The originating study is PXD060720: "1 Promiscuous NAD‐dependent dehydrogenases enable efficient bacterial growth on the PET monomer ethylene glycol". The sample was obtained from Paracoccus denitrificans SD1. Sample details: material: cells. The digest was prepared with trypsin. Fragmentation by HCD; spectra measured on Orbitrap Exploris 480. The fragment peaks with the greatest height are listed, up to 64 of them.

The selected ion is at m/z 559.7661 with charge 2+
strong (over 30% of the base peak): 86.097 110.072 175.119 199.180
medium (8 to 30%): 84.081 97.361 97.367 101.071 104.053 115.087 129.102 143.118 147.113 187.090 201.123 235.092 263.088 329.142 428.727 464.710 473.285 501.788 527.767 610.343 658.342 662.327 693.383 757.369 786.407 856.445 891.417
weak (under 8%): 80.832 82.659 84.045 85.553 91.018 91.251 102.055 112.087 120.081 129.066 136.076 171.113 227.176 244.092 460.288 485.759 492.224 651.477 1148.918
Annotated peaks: 175.119: y1+ +R, 473.285: y4+ +AIN, 610.343: y5+ +H, 757.369: y6+ +M(+15.99), 856.445: y7+ +V, 428.727: y7++, 263.088: b2+ +MM, 693.383: y6-CH4SO+, 235.092: a2+, 527.767: precursor-CH4SO++, 86.097: immonium L/I, 104.053: immonium M, 110.072: immonium H, 112.087: immonium R-NH3
Ranking: {"MMVM(+15.99)HAINR": "99%"}
Elemental formula: C45H79N15O12S3
Precursor mass error: -1.6 ppm
Taxon: Paracoccus denitrificans